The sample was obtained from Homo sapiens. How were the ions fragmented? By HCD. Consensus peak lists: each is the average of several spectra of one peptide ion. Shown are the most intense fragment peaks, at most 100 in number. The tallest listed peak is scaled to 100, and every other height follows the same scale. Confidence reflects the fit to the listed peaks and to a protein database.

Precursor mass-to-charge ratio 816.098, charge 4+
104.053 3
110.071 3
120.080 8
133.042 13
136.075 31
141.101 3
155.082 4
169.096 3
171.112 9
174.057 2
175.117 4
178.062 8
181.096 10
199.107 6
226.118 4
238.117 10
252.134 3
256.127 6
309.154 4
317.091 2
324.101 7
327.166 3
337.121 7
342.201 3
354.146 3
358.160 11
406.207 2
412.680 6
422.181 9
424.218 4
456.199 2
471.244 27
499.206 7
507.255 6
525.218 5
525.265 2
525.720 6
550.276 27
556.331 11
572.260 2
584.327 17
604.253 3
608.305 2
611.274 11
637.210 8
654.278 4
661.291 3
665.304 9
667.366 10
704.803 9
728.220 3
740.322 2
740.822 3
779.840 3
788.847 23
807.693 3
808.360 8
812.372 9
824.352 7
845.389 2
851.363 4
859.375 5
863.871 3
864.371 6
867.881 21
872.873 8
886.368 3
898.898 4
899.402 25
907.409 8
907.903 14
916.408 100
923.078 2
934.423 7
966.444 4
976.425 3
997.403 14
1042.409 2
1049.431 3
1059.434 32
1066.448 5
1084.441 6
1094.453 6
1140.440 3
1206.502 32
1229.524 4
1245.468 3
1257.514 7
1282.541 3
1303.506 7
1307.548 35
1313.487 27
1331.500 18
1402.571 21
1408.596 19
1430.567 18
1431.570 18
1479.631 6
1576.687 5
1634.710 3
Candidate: [+42.0106]-MYC[+57.0215]C[+57.0215]ALRSC[+57.0215]SVPTGPATTFC[+57.0215]SFDKSC[+57.0215]R
Match confidence: 99%
Competing matches: -
Formula: C134H209N39O44S6 | Theoretical neutral mass: 3260.3640 Da | Share of listed intensity explained: 75% | Backbone bonds with an ion: 21 of 26 | Taxon: Homo sapiens | Order not shown by the fragments: C3-A5, C9-S10, T13-G14, S25-C26
Assignments: y(16) 2+ at 916.408, y(10) at 1307.548, y(9) at 1206.502, y(8) at 1059.434, immonium Y at 136.075, y(4) at 550.276, b(10)-H2O at 1313.487, y(7) at 899.402, y(13) 2+ at 788.847, y(15) 2+ at 867.881, a(11) at 1402.571, y(11) at 1408.596, b(11) isotope at 1431.570, b(10) at 1331.500, b(11) at 1430.567, b(7) at 997.403, y(16)-H2O 2+ isotope at 907.903, immonium C(cam) at 133.042, y(16) 3+ at 611.274, int. PTG-H2O at 238.117, int. PT-H2O at 181.096, y(5) at 665.304, y(3) at 422.181, y(6) at 812.372, int. PT-CO at 171.112, y(11) 2+ at 704.803, y(16)-H2O 2+ at 907.409, immonium F at 120.080, y(14)-H2O 2+ at 808.360, a(10) at 1303.506, b(7) 2+ at 499.206, int. YC[+57.0215] at 324.101, b(2) at 337.121, y(12) at 1479.631, b(8) at 1084.441, int. PT at 199.107, int. PTG at 256.127, y(13) at 1576.687, y(15)-NH3 2+ at 859.375, int. PTGPA at 424.218, int. GP at 155.082, y(10) 2+ at 654.278, int. GPA at 226.118, y(1) at 175.117, int. TGPA at 327.166, immonium M at 104.053, y(12) 2+ isotope at 740.822, y(21) 3+ at 807.693, int. PA at 169.096, y(13)-H2O 2+ at 779.840, b(5) at 728.220, int. PA-CO at 141.101, y(12) 2+ at 740.322, b(1) at 174.057, y(8)-NH3 at 1042.409, int. PTGPAT at 525.265, y(22) 3+ at 845.389